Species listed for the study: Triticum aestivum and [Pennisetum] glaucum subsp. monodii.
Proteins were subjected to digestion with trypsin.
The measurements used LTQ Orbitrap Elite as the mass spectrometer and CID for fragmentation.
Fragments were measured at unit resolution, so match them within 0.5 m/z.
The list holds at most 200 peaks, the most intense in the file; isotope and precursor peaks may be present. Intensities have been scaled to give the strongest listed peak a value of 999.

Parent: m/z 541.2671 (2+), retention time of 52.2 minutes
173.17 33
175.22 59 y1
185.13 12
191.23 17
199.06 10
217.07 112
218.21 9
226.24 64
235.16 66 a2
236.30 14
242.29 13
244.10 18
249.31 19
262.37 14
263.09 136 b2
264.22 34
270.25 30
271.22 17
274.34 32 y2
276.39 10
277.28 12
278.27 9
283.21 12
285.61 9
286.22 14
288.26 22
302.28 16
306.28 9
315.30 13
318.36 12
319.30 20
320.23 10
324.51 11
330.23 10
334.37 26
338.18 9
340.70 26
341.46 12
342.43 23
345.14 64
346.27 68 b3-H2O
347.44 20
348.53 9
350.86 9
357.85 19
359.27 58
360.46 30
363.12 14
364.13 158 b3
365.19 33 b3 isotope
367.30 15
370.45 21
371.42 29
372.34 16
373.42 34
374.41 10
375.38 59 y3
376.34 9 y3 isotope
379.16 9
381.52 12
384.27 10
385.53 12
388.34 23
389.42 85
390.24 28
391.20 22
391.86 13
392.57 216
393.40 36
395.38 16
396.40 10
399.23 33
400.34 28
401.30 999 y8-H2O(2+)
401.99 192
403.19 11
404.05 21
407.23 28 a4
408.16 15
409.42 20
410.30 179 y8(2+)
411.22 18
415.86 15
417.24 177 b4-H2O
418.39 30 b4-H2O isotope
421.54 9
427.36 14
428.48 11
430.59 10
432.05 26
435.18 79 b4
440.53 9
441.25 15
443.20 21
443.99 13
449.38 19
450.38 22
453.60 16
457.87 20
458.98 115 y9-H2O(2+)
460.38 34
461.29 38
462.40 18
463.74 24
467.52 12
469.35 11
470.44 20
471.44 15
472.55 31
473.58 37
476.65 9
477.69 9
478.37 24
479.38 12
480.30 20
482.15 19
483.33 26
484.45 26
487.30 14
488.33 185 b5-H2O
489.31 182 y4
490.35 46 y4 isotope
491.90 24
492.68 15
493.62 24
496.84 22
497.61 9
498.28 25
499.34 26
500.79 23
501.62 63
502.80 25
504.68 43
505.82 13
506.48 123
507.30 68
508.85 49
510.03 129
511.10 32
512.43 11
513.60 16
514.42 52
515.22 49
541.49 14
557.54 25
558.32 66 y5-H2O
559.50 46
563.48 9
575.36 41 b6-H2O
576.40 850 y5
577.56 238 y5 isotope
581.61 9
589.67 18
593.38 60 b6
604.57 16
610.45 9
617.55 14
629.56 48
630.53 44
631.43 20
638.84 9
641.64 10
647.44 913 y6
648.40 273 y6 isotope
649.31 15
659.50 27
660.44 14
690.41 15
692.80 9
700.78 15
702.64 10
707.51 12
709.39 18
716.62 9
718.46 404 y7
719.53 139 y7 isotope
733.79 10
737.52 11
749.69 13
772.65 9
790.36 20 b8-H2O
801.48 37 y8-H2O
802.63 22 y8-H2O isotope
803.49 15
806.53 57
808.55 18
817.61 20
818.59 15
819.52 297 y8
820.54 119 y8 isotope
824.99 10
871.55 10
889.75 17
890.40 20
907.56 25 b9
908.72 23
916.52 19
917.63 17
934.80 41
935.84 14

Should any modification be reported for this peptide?
No, there is none to report.

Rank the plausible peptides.
FDTAASNTVR (confident)

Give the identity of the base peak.
At m/z 401.30: y8-H2O(2+), corresponding to the last 8 residues (TAASNTVR), charge 2+ after loss of water.